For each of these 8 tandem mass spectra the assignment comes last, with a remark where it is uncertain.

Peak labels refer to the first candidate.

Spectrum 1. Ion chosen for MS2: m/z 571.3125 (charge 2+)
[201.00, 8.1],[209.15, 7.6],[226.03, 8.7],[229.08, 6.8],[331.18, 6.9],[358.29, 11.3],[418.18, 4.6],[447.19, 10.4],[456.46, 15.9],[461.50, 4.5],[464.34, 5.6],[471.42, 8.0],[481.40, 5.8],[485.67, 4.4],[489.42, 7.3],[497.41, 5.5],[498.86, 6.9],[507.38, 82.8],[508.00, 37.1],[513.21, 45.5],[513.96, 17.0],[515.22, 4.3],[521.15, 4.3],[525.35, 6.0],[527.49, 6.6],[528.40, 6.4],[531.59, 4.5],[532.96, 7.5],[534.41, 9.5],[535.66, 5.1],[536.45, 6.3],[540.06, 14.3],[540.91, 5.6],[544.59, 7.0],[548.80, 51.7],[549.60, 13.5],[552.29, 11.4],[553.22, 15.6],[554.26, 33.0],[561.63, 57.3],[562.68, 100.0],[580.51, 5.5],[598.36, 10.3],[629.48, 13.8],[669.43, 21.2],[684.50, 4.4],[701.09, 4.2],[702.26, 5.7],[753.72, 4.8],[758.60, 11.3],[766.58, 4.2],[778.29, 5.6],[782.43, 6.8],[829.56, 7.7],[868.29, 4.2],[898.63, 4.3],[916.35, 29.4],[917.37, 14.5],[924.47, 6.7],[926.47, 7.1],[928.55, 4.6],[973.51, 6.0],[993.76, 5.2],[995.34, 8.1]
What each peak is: 562.68 is precursor-H2O 2+ | 507.38 is y10 2+ | 513.21 is b6 | 916.35 is y9 | 917.37 is y9 isotope | 629.48 is y6 | 758.60 is y7 | 226.03 is b3 | 995.34 is b11 | 201.00 is y2-NH3 | 829.56 is y8 | 331.18 is y3 | 924.47 is b10 | 515.22 is y5
Candidates, best first:
1. GAPSAENIALAK: secure, 99%
Elemental formula: C49H84N14O17; Matched intensity: 40%; Bond coverage: 9 of 11; Precursor neutral mass: 1140.610 Da; Peptide ends: one end was not made by the enzyme

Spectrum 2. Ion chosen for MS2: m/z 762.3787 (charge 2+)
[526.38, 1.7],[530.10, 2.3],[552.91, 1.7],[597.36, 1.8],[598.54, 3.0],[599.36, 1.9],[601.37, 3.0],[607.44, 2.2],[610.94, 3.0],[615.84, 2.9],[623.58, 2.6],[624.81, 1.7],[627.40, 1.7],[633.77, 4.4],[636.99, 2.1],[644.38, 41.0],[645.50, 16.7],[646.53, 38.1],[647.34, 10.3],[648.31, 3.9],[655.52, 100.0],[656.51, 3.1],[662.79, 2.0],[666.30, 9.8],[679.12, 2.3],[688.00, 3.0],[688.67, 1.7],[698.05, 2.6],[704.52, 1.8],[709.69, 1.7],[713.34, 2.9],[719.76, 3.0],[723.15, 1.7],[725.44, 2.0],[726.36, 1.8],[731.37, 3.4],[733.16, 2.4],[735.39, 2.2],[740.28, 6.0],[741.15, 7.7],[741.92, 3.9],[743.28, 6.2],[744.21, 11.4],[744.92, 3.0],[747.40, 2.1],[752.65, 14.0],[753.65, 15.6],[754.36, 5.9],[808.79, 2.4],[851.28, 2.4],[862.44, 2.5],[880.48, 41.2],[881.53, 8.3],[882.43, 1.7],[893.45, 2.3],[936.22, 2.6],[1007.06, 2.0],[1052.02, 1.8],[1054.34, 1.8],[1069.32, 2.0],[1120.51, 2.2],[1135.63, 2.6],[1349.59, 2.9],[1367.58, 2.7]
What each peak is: no assignments
Candidates, best first: unidentified
Precursor neutral mass: 1522.743 Da

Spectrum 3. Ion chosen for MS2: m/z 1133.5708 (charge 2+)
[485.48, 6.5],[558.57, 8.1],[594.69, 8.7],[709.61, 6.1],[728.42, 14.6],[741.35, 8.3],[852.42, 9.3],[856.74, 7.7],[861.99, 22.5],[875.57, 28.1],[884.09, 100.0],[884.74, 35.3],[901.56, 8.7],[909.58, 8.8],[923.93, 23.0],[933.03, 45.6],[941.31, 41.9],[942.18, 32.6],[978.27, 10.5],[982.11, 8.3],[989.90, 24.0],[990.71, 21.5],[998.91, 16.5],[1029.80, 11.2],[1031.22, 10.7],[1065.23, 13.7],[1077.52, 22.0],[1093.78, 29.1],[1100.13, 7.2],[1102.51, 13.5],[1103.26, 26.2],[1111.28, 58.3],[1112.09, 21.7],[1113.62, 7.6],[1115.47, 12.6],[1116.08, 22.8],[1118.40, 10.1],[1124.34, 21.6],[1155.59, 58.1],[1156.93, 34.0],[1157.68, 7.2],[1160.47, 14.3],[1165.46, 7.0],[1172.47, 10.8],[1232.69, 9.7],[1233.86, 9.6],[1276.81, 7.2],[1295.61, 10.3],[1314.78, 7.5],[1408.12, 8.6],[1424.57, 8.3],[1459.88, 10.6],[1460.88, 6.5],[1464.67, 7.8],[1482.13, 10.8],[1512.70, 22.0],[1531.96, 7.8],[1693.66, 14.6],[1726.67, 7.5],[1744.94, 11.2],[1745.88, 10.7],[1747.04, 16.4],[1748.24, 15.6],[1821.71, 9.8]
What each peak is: no assignments
Candidates, best first: none found
Precursor neutral mass: 2265.127 Da

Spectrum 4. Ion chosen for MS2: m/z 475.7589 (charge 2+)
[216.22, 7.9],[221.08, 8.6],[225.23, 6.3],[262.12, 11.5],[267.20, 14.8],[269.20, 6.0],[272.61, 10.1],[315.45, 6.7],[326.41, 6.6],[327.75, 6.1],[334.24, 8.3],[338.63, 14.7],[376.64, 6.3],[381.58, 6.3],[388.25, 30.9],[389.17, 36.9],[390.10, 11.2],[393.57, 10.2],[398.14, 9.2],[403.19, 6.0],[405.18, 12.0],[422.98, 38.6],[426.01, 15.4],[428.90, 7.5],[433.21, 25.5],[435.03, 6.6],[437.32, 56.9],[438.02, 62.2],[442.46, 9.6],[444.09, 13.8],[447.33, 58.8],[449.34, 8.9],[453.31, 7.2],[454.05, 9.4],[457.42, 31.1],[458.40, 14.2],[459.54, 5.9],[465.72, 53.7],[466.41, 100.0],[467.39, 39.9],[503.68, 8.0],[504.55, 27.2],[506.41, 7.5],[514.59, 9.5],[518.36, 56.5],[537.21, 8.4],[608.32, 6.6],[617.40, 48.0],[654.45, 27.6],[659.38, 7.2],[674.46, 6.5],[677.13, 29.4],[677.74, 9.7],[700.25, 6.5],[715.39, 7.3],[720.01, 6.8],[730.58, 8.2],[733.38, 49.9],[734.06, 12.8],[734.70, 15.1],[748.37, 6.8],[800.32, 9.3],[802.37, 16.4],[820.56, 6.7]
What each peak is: 447.33 is y4 | 518.36 is y5 | 617.40 is y6 | 433.21 is b4 | 262.12 is y2 | 221.08 is b2 | 334.24 is b3 | 730.58 is y7
Candidates, best first:
1. YGIVAGQSR: secure, 99%
Elemental formula: C41H67N13O13; Matched intensity: 19%; Bond coverage: 5 of 8; Precursor neutral mass: 949.503 Da; Peptide ends: one end was not made by the enzyme

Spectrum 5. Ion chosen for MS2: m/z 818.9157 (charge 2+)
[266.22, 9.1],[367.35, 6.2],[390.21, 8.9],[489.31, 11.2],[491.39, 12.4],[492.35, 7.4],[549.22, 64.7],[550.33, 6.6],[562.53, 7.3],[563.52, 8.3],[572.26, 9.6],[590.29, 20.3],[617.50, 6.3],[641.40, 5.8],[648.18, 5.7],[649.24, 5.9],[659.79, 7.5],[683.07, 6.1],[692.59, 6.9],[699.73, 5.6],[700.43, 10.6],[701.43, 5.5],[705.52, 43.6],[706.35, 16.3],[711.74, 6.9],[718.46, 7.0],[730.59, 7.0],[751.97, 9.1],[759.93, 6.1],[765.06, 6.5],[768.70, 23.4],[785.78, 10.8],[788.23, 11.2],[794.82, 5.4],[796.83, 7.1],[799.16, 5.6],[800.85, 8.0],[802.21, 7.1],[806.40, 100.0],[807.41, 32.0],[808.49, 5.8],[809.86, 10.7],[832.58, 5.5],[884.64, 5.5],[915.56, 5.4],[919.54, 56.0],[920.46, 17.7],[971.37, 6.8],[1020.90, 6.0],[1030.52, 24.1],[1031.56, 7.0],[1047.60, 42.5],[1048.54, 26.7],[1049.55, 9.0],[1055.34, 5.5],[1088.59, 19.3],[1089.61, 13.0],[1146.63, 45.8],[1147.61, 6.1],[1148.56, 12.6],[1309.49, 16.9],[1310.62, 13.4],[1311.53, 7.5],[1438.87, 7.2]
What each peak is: 806.40 is y8 | 549.22 is y5 | 919.54 is y9 | 1146.63 is y11 | 705.52 is y7 | 1047.60 is y10 | 807.41 is y8 isotope | 1048.54 is y10 isotope | 1030.52 is y10-NH3 | 768.70 is y14 2+ | 590.29 is b5 | 1088.59 is b10 | 920.46 is y9 isotope | 706.35 is y7 isotope | 1089.61 is b10 isotope | 491.39 is b4 | 809.86 is precursor-H2O 2+ | 700.43 is b6-H2O | 572.26 is b5-H2O | 1438.87 is y13 | 1031.56 is y10-NH3 isotope | 718.46 is b6 | 550.33 is y5 isotope | 1147.61 is y11 isotope | 915.56 is b8-NH3
Candidates, best first:
1. TPEYVQITGVGD[Dehydrated]FTK: uncertain, 60%
2. TPEYVQITGVGDFT[Dehydrated]K: outside chance, 25%
Precursor neutral mass: 1635.817 Da

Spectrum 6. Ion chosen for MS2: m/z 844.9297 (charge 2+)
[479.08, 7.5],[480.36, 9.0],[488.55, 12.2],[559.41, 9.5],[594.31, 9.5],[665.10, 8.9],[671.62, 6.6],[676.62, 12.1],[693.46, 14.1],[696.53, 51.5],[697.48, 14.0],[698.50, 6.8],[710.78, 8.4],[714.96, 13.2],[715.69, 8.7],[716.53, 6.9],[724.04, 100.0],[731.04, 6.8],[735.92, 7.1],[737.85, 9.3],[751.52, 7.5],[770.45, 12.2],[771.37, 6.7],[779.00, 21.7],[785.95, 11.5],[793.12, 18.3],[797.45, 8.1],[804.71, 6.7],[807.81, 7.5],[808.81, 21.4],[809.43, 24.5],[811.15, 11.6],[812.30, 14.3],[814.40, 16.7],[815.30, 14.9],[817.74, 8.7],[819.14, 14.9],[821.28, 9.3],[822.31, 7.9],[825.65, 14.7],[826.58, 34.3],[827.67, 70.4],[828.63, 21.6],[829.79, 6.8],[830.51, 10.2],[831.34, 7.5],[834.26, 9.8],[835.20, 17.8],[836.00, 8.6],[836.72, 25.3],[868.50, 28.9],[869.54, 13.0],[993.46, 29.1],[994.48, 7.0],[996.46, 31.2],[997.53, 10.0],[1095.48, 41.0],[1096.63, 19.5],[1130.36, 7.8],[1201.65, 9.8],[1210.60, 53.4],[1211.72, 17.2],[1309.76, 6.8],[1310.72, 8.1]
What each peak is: 724.04 is y13 2+ | 1210.60 is y11 | 696.53 is y6 | 1095.48 is y10 | 996.46 is y9 | 993.46 is b9 | 868.50 is y8 | 1096.63 is y10 isotope | 1211.72 is y11 isotope | 693.46 is b6 | 697.48 is y6 isotope | 869.54 is y8 isotope | 997.53 is y9 isotope | 1201.65 is b11 | 559.41 is y5 | 594.31 is b5 | 821.28 is b7 | 1130.36 is b10 | 479.08 is b4 | 994.48 is b9 isotope | 1309.76 is y12
Candidates, best first:
1. NQHVN[Deamidated]VQGDHASIIR: secure, 98%
Elemental formula: C70H113N25O24; Matched intensity: 46%; Bond coverage: 9 of 14; Precursor neutral mass: 1687.845 Da

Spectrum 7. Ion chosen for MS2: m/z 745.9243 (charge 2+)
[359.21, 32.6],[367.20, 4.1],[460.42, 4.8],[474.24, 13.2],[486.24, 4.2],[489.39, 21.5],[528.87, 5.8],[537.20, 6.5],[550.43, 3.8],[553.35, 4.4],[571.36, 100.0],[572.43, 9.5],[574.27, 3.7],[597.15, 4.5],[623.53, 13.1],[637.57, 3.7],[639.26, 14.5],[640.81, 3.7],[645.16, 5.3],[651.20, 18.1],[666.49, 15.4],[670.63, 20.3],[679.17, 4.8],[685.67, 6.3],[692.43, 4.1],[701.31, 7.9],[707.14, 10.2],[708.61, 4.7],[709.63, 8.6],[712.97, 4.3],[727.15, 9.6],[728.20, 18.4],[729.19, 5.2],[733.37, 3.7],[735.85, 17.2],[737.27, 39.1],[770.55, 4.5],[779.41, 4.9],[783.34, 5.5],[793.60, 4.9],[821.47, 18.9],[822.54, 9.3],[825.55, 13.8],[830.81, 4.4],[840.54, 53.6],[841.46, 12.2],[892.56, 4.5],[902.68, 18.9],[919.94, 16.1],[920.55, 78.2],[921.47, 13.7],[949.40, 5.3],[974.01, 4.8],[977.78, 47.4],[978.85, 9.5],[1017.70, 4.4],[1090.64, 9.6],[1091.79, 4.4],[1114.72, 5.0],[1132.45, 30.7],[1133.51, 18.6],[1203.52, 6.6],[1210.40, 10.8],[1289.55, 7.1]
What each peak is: 571.36 is y5 | 920.55 is b9 | 840.54 is y8 | 977.78 is y9 | 737.27 is precursor-H2O 2+ | 359.21 is y3 | 1132.45 is b11 | 489.39 is y9 2+ | 670.63 is y6 | 902.68 is b9-H2O | 821.47 is b8 | 1133.51 is b11 isotope | 651.20 is b6 | 639.26 is y12 2+ | 921.47 is b9 isotope | 474.24 is y4 | 623.53 is a6 | 841.46 is y8 isotope | 1090.64 is y10 | 572.43 is y5 isotope | 978.85 is y9 isotope | 822.54 is b8 isotope | 1203.52 is b12 | 1114.72 is b11-H2O | 892.56 is a9 | 553.35 is y5-H2O | 1091.79 is y10 isotope | 1017.70 is b10 | 486.24 is a5
Candidates, best first:
1. ITGEIHGLVPN[Deamidated]ALR: secure, 99%
Elemental formula: C66H111N19O20; Matched intensity: 72%; Bond coverage: 9 of 13; Precursor neutral mass: 1489.834 Da

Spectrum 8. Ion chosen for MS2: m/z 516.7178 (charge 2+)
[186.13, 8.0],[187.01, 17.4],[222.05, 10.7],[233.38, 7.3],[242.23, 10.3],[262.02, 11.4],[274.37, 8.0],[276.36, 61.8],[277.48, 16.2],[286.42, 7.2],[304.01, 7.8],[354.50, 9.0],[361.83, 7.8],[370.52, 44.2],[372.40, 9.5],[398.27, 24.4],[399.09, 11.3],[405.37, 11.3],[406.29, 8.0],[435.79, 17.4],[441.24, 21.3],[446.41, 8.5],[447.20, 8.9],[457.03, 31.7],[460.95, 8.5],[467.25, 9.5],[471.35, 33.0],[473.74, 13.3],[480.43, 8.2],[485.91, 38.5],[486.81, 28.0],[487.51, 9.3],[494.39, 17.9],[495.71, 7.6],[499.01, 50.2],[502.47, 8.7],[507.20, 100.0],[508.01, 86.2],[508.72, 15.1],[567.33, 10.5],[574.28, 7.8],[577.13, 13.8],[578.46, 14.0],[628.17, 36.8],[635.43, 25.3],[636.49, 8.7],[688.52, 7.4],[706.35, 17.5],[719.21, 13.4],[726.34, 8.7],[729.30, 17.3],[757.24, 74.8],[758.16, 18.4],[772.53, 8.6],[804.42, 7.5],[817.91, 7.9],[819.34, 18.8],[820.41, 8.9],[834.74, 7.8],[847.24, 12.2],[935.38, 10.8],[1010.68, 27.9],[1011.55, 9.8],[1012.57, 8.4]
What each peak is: 757.24 is b6 | 276.36 is y2 | 628.17 is b5 | 635.43 is y5 | 398.27 is b3 | 758.16 is b6 isotope | 405.37 is y3 | 636.49 is y5 isotope | 772.53 is y6 | 233.38 is a2
Candidates, best first:
1. LFDDDETR with a sodium ion in place of a proton (+21.982 Da); the site is not settled: probable, 85%
Precursor neutral mass: 1031.421 Da

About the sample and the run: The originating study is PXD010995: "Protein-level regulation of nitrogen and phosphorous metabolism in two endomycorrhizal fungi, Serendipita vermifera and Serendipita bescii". The sample was taken from Serendipita vermifera MAFF 305830. The digesting enzyme was trypsin. Fragment m/z values are accurate only to about 0.5.